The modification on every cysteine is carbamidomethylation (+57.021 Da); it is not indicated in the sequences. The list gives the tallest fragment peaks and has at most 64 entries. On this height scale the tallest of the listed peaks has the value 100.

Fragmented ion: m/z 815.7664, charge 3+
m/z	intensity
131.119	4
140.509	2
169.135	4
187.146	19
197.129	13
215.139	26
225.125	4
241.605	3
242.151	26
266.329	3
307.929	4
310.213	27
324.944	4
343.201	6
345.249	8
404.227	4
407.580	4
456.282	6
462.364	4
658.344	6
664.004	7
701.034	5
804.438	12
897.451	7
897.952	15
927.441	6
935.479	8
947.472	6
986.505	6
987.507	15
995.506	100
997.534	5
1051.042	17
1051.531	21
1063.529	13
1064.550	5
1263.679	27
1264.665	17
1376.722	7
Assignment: LTLQPVDNSTISLQMGTNKVASQ
Estimated probability: 90%
Modifications: none | Formula: C103H177N29O37S | Calculated monoisotopic mass: 2444.2581 Da | Error: +7.9 ppm | Explained intensity: 69% | Bonds covered: 7 of 22 | Protein match: Calponin-3 (CNN3, Q15417) | Position in protein: 233-255 | Precursor neutral mass: 2444.277 Da
Assigned peaks:
131.119	4	?
140.509	2	?
169.135	4	?
187.146	19	a2
197.129	13	b2-H2O
215.139	26	b2
225.125	4	?
241.605	3	?
242.151	26	internal LQ
266.329	3	?
307.929	4	?
310.213	27	b3-H2O
324.944	4	?
343.201	6	internal TLQ
345.249	8	?
404.227	4	?
407.580	4	?
456.282	6	b4
462.364	4	?
658.344	6	?
664.004	7	?
701.034	5	?
804.438	12	y8
897.451	7	y17++
897.952	15	y17++ 13C
927.441	6	?
935.479	8	y9
947.472	6	?
986.505	6	y19-H2O++
987.507	15	?
995.506	100	y19++
997.534	5	?
1051.042	17	y20-NH3++
1051.531	21	b10-H2O
1063.529	13	y10
1064.550	5	?
1263.679	27	?
1264.665	17	?
1376.722	7	y13

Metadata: The sample was sourced from Homo sapiens. Fragmented by HCD.